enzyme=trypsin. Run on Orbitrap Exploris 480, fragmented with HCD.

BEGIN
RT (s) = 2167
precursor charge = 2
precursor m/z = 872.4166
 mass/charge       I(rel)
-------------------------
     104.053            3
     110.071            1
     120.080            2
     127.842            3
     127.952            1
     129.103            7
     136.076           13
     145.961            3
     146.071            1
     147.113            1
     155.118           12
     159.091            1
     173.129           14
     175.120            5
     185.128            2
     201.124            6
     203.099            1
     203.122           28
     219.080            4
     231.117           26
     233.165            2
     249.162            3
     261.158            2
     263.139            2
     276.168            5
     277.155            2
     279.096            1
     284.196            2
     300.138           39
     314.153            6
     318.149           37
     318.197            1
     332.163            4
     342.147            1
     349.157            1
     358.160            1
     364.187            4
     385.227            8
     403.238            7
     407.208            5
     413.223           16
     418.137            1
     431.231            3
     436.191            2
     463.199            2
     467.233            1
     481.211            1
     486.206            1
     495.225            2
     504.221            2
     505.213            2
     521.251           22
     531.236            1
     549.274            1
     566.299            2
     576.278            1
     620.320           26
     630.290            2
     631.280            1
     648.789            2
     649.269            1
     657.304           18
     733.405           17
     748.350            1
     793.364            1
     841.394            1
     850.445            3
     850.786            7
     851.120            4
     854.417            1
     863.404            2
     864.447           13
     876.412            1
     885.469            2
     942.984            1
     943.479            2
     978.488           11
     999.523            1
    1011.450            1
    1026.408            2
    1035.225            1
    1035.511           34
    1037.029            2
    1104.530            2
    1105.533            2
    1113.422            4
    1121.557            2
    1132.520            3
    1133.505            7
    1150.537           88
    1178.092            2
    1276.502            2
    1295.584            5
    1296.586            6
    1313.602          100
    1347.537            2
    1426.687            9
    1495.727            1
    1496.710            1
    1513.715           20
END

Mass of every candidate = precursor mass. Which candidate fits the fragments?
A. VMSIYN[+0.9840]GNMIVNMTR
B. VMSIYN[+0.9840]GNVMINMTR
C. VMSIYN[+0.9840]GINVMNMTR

Option: A; peptide: VMSIYN[+0.9840]GNMIVNMTR.

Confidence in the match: almost certain
Peak assignments:
ion	m/z
y1	175.120
y2	276.168
y3	407.208
y4	521.251
y5	620.320
y6	733.405
y7	864.447
y8	978.488
y9	1035.511
y10	1150.537
y11	1313.602
y11^2	657.304
y12	1426.687
y13	1513.715
b2	231.117
b3	318.149
b4	431.231
y4-17	504.221
y10-18	1132.520
y10-17	1133.505
y11-18	1295.584
y11-17	1296.586
y11-17^2	648.789
b3-18	300.138
b4-18	413.223
a2	203.122
a4	403.238
internal SI-28	173.129
internal SI	201.124
internal MS	219.080
internal IY-28	249.162
internal IY	277.155
internal YN[+0.9840]	279.096
internal MSI-18	314.153
internal MSI	332.163
internal SIY	364.187
internal N[+0.9840]GNM	418.137
internal MSIY	495.225
Imm-M	104.053
Imm-Y	136.076